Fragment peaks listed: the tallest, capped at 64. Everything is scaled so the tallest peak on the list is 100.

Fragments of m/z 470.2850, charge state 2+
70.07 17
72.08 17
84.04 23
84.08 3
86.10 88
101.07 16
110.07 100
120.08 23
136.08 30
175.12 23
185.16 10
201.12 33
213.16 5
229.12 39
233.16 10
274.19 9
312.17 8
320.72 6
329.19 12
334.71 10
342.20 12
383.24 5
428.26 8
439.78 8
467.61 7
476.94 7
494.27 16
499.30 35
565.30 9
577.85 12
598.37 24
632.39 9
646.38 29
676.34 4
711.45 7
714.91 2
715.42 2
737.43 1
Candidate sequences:
1. DLLVAVPGR (confidence 0.99)
Modified residues: none
Calculated mass: 938.5549 Da
Mass error: +0.6 ppm
Matched intensity: 50%
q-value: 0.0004
Precursor neutral mass: 938.555 Da
Residues the ladder does not order: D1-L2, P7-G8
Matched peaks:
  70.07 imm(P)
  72.08 imm(V)
  86.10 imm(L/I)
  175.12 y1
  185.16 int. LV-CO
  201.12 a2
  213.16 int. LV
  229.12 b2
  312.17 y3-NH3
  329.19 y3
  342.20 b3
  428.26 y4
  499.30 y5
  598.37 y6
  711.45 y7

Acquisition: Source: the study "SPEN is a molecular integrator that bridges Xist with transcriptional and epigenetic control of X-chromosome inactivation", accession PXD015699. Sample origin: Mus musculus. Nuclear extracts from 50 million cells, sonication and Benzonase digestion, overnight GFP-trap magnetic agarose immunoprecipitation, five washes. The sample: material: nuclear extract; extract: GFP-trap immunoprecipitate. Proteolytic enzyme: trypsin. Acquisition: HCD on Q Exactive HF-X.